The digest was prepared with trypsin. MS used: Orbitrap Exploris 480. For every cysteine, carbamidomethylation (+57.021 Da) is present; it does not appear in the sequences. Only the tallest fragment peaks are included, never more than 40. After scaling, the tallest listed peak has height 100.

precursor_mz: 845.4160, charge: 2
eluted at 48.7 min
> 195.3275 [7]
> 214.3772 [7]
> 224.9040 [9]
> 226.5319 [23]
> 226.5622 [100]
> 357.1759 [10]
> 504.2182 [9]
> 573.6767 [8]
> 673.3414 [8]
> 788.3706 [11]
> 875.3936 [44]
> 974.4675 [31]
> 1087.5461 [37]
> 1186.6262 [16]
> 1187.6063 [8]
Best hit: INEM(+15.99)VLVSDVNNGNR
Chance of being right: 99%
Not ruled out: -
Modifications: oxidation on M4; Chemical formula: C68H116N22O26S; Precursor mass error: +1.3 ppm; Matched intensity: 51%; Backbone bonds with an ion: 7 of 14; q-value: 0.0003; Precursor neutral mass: 1688.817 Da; Residues the ladder does not order: I1-E3, V10-R15
Labelled peaks: 673.3414 is y(6) | 788.3706 is y(7) | 875.3936 is y(8) | 974.4675 is y(9) | 1087.5461 is y(10) | 1186.6262 is y(11) | 357.1759 is b(3) | 504.2182 is b(4)